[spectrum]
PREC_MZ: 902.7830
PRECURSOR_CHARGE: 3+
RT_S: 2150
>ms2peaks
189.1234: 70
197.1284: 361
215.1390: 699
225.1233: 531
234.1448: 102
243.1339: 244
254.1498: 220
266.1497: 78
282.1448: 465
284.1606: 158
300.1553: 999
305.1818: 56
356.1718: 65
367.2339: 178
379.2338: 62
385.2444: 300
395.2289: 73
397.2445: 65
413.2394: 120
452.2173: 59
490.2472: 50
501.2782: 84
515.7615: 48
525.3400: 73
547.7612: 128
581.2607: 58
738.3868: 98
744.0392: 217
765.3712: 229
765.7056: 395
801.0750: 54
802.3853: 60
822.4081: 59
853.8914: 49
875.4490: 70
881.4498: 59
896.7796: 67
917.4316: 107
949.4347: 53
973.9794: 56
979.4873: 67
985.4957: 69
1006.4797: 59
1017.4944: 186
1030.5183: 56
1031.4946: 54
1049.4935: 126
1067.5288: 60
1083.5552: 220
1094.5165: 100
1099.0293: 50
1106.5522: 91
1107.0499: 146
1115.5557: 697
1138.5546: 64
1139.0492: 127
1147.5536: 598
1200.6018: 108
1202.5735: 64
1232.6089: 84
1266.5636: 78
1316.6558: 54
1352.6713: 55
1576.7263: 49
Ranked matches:
- EIGLPVSLKEM[+15.9949]NIGDDRLEEM[+15.9949]ASK, probability 0.99
Modified residues: oxidation on M11 and oxidation on M21 | Calculated mass: 2705.3252 Da | Error: +0.7 ppm | Share of listed intensity explained: 74% | Source protein: Iron-containing alcohol dehydrogenase (Cthe_0101, A3DBL3) | Neutral mass: 2705.327 Da
Marked peaks: 197.1284 int(PV); 215.1390 a2; 225.1233 b2-H2O; 234.1448 y2; 243.1339 b2; 266.1497 int(PVS-H2O); 282.1448 b3-H2O; 284.1606 int(PVS); 300.1553 b3; 305.1818 y3; 367.2339 int(GLPV); 385.2444 a4; 395.2289 b4-H2O; 397.2445 int(LPVS); 413.2394 b4; 452.2173 y4; 490.2472 y8 2+; 515.7615 y9-CH4SO 2+; 525.3400 int(PVSLK); 547.7612 y9 2+; 581.2607 y5; 881.4498 parent-CH4SO 3+; 896.7796 parent-H2O 3+; 917.4316 y16-CH4SO 2+; 949.4347 y16 2+; 979.4873 y8; 1017.4944 y18-CH4SO 2+; 1030.5183 y9-CH4SO; 1049.4935 y18 2+; 1094.5165 y9; 1099.0293 y19 2+; 1115.5557 y20-CH4SO 2+; 1138.5546 y20-H2O 2+; 1139.0492 y20-NH3 2+; 1147.5536 y20 2+; 1200.6018 y22-CH4SO 2+; 1232.6089 y22 2+; 1266.5636 y11; 1576.7263 y14-CH4SO

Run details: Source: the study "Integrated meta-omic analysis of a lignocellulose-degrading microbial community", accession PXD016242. A cellulose-degrading, methane-producing microbial consortium (SEM1b) enriched from a biogas reactor was grown on spruce cellulose and sampled over its life cycle at eight time points in triplicate flasks. Metaproteomics, with metatranscriptomics and metabolomics, was used to estimate absolute protein and RNA levels and protein-to-RNA ratios per population over time. Recorded for this sample: organism: SEM1b microbial consortium (Ruminiclostridium thermocellum, Coprothermobacter proteolyticus, Methanothermobacter thermautotrophicus and others); material: cells from culture; medium: spruce cellulose medium; time: 23 h. The protease here was trypsin. Peptides were fragmented with HCD and the spectra were recorded on Q Exactive.